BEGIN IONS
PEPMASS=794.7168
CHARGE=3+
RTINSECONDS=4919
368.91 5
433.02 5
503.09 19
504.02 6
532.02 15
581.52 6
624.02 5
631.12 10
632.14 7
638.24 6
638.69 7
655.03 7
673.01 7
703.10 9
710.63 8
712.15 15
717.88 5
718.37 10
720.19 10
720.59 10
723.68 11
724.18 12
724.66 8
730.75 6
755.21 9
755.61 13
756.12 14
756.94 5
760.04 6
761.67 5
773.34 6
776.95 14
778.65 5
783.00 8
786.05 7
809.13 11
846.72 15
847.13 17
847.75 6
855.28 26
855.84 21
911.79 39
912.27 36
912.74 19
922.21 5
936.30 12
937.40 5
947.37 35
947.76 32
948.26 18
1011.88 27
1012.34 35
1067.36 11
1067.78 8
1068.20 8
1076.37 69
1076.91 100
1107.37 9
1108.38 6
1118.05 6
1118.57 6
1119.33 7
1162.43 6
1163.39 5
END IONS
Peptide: TEEEALQAAIQHYLSHEGPMK
Probability: 0.90
Modified residues: none; Molecular formula: C103H160N28O35S; Precursor error: -1.5 ppm; Bond coverage: 8 of 20; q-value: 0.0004
Peak annotations: 1076.91 (y19^2), 912.27 (y16^2), 1012.34 (y18^2), 947.37 (y17^2), 855.84 (y15^2), 756.12 (y13^2), 720.19 (y12^2), 718.37 (y19^3), 1118.57 (b20^2)

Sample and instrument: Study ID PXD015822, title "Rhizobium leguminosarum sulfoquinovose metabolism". The sample material stems from Rhizobium cf. leguminosarum. The sample: material: whole cell lysate; treatment: sulfoquinovose. Digestion enzyme: trypsin. Acquired on LTQ Orbitrap Elite with CID. Fragment masses are of low resolution, good to about 0.5 m/z.